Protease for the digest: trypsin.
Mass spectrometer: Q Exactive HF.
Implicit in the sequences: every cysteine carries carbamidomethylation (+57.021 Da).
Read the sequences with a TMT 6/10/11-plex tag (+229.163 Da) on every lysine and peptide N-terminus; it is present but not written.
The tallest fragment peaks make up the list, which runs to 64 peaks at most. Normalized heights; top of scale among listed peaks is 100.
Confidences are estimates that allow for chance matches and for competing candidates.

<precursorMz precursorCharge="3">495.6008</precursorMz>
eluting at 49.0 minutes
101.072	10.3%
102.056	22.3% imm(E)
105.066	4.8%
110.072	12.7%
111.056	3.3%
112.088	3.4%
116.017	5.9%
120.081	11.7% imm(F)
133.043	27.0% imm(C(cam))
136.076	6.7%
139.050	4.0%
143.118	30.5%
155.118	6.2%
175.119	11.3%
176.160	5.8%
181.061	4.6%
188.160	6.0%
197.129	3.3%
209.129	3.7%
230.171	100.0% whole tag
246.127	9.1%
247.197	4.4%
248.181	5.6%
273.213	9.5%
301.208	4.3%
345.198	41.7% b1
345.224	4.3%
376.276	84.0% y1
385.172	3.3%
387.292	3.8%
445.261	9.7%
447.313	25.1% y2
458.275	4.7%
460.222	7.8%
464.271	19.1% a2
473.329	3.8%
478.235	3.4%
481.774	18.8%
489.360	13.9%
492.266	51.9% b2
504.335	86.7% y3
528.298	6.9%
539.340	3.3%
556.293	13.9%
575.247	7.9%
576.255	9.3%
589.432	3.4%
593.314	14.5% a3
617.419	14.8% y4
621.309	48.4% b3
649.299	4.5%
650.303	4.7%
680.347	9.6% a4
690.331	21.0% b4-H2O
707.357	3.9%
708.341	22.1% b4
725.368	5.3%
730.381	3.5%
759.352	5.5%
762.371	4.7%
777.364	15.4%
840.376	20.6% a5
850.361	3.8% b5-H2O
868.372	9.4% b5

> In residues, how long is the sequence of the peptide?
Residue count: 9.

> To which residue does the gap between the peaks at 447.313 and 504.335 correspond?
The step is 57.022; glycine (G) has residue mass 57.021 and matches it.

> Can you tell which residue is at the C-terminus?
Lysine, symbol K.

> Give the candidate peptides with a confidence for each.
DFESCLGAK, 99%

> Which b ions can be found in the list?
b1, b2, b3, b4 and b5.